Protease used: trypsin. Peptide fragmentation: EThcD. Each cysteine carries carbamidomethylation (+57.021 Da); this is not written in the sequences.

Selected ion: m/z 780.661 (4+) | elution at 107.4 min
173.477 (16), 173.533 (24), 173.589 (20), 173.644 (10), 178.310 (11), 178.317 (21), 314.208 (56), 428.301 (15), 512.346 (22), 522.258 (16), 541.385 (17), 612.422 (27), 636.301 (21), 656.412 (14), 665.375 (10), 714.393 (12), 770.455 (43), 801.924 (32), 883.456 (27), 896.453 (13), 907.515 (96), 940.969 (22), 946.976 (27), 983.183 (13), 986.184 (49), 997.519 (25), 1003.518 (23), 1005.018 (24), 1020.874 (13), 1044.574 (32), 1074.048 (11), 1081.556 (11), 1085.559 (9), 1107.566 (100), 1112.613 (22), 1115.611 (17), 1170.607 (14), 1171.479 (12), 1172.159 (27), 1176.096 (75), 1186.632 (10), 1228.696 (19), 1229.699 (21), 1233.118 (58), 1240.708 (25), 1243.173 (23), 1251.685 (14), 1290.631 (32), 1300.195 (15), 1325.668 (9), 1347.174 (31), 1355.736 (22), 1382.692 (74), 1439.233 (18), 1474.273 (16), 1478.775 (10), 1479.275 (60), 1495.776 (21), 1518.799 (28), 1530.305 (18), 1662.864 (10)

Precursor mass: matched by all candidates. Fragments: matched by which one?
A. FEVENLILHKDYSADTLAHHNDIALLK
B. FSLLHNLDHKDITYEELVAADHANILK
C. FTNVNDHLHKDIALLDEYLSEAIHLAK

A, sequence FEVENLILHKDYSADTLAHHNDIALLK. b, y, c and z ions matched to peaks: 37 for A, 7 for B and 4 for C.

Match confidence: 0.99
Interpreted peaks:
| m/z | ion |
|---|---|
| 1081.56 | y19(2+) |
| 428.30 | z4 |
| 541.39 | z5 |
| 656.41 | z6 |
| 770.46 | z7 |
| 907.52 | z8 |
| 1044.57 | z9 |
| 1115.61 | z10 |
| 1228.70 | z11 |
| 665.38 | z12(2+) |
| 801.92 | z15(2+) |
| 883.46 | z16(2+) |
| 940.97 | z17(2+) |
| 1005.02 | z18(2+) |
| 1186.63 | z21(2+) |
| 1243.17 | z22(2+) |
| 1300.20 | z23(2+) |
| 1478.78 | z26(2+) |
| 986.18 | z26(3+) |
| 522.26 | c4 |
| 636.30 | c5 |
| 1112.61 | c9 |
| 1240.71 | c10 |
| 1355.74 | c11 |
| 1518.80 | c12 |
| 896.45 | c15(2+) |
| 946.98 | c16(2+) |
| 1003.52 | c17(2+) |
| 1107.57 | c19(2+) |
| 1176.10 | c20(2+) |
| 1233.12 | c21(2+) |
| 1290.63 | c22(2+) |
| 1347.17 | c23(2+) |
| 1382.69 | c24(2+) |
| 1439.23 | c25(2+) |
| 1495.78 | c26(2+) |
| 997.52 | c26(3+) |
| 1229.70 | z11+1 |